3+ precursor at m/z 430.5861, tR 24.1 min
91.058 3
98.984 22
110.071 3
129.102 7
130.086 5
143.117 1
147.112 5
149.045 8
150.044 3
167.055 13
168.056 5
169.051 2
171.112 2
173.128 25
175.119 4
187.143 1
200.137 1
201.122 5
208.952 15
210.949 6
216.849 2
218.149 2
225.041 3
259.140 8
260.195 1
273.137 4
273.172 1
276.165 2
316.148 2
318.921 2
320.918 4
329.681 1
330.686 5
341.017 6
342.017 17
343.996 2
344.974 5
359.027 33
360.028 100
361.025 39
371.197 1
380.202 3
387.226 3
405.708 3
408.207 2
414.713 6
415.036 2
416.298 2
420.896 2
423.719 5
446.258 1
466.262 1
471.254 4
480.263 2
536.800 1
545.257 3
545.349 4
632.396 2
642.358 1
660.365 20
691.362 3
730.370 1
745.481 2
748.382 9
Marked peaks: 147.112 [y_1 +K], 218.149 [y_2 +A], 632.396 [y_6], 745.481 [y_7 +L], 408.207 [b_4], 273.137 [b_5^2 +H], 329.681 [b_6^2 +L], 380.202 [b_7^2 +T], 423.719 [b_8^2 +S], 480.263 [b_9^2 +L], 536.800 [b_10^2 +L], 129.102 [y_1-H2O], 130.086 [y_1-NH3], 200.137 [y_2-H2O], 201.122 [y_2-NH3], 371.197 [b_7-H2O^2], 414.713 [b_8-H2O^2], 471.254 [b_9-H2O^2], 110.071 [imm(H)]
Putative IDs:
1) RGHGHLTSLLAK, probable, 90%
Modified residues: none
Share of listed intensity explained: 14%
Backbone bonds with an ion: 8 of 11
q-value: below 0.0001
Protein match: Ubinuclein-1 (Ubn1, Q4G0F8)
Precursor neutral mass: 1288.736 Da

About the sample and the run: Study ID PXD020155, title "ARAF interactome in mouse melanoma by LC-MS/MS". organism=Mus musculus. Experimental condition: strain: NRAS-mutated mouse melanoma cells; material: cultured melanoma cells; medium: HAM F-12 with 10% fetal bovine serum; extract: anti-ARAF immunoprecipitation, on-bead tryptic digest. Cleavage enzyme: trypsin. Which instrument and fragmentation? Q Exactive HF-X and HCD.